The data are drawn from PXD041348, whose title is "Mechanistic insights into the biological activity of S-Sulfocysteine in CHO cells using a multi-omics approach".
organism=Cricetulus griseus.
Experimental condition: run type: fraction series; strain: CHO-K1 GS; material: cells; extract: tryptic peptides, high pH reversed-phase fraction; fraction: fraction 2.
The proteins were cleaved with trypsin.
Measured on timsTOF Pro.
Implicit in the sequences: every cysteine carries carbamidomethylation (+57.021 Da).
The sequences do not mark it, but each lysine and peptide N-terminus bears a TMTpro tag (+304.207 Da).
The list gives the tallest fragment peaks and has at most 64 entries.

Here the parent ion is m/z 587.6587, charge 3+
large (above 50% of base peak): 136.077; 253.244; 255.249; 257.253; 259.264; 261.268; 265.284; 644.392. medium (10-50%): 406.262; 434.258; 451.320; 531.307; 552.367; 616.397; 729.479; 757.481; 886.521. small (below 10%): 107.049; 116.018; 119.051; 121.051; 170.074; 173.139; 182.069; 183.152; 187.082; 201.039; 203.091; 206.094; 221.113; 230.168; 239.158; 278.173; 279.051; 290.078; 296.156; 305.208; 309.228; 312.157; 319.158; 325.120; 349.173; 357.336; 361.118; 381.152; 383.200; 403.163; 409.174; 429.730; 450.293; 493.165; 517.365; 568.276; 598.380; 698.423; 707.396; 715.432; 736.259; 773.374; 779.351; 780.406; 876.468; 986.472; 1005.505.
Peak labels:
  451.32 y1+
  552.37 y2+
  715.43 y3+
  434.26 b1+
  531.31 b2+
  644.39 b3+
  757.48 b4+
  886.52 b5+
  406.26 a1+
  616.40 a3+
  729.48 a4+
  403.16 int LEC
  136.08 imm Y
Interpretation: EPLLECYTK
Certainty: probable
PTMs: only the fixed ones | Calculated monoisotopic mass: 1759.9676 Da | Mass error: -7.5 ppm | Share of listed intensity explained: 28% | Cleavages seen: 8 of 8 | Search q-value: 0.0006 | Taxon: Cricetulus griseus | Measured neutral mass: 1759.954 Da | Order not fixed by the main ion series: none